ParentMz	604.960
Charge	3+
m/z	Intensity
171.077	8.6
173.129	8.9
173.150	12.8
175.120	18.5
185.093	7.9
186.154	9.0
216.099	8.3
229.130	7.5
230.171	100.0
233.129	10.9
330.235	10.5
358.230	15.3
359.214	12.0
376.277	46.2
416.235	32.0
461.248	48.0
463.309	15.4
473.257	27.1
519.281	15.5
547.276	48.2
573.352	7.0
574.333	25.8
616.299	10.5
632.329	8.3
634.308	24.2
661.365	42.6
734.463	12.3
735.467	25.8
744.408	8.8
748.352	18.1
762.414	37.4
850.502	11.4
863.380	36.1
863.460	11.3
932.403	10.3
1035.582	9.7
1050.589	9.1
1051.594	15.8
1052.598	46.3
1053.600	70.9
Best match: [TMT6plex]-EGMSNN[Deamidated]STTSISQAR
Probability: 0.95
Share of listed intensity explained: 57%
Backbone bonds with an ion: 12 of 14
Protein match: Guanine nucleotide-binding protein G(I)/G(S)/G(O) subunit gamma-4 (Gng4, P50153)
Location: 3-17
Species: Mus musculus
Measured neutral mass: 1811.858 Da
Fragment annotation:
mz,ion
175.120,y1
216.099,internal-SQ
229.130,y2-NH3
230.171,tag ion
359.214,b1
416.235,b2
461.248,y4
519.281,a3
547.276,b3
574.333,y5
616.299,b4-H2O
634.308,b4
661.365,y6
744.408,y7-H2O
748.352,b5
762.414,y7
863.380,b6
863.460,y8
932.403,b7-H2O

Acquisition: The sample originates from Mus musculus. Sample details: strain: C57BL/6J; material: pancreatic islets.